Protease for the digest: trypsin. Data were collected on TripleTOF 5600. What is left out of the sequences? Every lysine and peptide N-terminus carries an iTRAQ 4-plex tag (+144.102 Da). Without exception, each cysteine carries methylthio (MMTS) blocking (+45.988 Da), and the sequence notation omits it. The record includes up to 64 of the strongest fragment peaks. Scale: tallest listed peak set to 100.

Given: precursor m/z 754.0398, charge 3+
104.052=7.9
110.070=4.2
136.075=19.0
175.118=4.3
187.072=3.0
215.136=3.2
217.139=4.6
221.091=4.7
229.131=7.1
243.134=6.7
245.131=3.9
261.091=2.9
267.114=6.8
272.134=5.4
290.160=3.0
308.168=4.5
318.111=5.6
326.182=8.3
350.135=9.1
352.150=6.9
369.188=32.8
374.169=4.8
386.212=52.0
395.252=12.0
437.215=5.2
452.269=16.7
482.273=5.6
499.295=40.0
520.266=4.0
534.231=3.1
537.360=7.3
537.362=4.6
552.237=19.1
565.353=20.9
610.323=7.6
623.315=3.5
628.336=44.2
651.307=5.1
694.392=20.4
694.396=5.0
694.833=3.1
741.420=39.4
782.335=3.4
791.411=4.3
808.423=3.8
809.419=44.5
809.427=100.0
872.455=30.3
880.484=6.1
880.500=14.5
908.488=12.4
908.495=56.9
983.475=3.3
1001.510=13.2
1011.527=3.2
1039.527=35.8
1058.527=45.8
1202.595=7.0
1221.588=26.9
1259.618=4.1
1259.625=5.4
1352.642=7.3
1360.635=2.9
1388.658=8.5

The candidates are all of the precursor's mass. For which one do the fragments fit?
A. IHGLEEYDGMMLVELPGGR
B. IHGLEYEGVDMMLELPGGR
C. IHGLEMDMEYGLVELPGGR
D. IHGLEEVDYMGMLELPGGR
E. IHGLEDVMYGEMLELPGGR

IHGLEDVMYGEMLELPGGR, listed as E.

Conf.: 99%
Fragment annotation:
175.118: y1
386.212: y4
499.295: y5
628.336: y6
741.420: y7
872.455: y8
1001.510: y9
1058.527: y10
1221.588: y11
1352.642: y12
395.252: b2
452.269: b3
565.353: b4
694.396: b5
809.427: b6
908.495: b7
1039.527: b8
520.266: b8^2
1202.595: b9
1259.618: b10
1388.658: b11
694.833: b11^2
272.134: y3-NH3
369.188: y4-NH3
482.273: y5-NH3
610.323: y6-H2O
791.411: b6-H2O
537.362: a4
880.500: a7
187.072: int GE
221.091: int YG
243.134: int LE
245.131: int ML
261.091: int EM
308.168: int HGL
318.111: int GEM
350.135: int YGE
437.215: int HGLE
104.052: immonium M
110.070: immonium H
136.075: immonium Y